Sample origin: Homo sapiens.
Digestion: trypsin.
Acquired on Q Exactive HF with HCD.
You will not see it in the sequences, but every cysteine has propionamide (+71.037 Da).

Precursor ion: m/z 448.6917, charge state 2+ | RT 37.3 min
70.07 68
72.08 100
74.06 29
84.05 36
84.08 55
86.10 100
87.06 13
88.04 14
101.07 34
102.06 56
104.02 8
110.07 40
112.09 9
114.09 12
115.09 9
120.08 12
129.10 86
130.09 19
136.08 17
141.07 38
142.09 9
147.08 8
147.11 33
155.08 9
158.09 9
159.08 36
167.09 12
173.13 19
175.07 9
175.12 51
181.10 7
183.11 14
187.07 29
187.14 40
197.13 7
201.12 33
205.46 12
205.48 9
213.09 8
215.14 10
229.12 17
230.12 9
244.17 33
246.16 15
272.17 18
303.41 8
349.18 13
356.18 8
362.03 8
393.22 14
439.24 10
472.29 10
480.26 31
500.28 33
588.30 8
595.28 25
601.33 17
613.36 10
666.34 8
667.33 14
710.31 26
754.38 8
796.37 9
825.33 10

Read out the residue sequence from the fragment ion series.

Precursor record: m/z 448.6917 | charge 2+ | neutral mass 895.369 Da.

Starting from water plus a proton (19.018), the y series reads from the C-terminus:
y1 175.12: +156.10 = R
y2 246.16: +71.04 = A
y3 393.22: +147.06 = F
y4 480.26: +87.04 = S
y5 595.28: +115.02 = D
y6 710.31: +115.03 = D
y7 825.33: +115.02 = D
From the final y ion to the whole peptide (MH+): 71.05 = A

The spectrum matches ADDDSFAR, whose calculated mass is 895.367 Da.

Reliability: 0.99
Labelled peaks: D immonium (88.04) | R-NH3 immonium (112.09) | F immonium (120.08) | y1-NH3 (158.09) | a2 (159.08) | y1 (175.12) | b2 (187.07) | y2 (246.16) | y3 (393.22) | y4 (480.26) | y5 (595.28) | y6 (710.31) | y7 (825.33)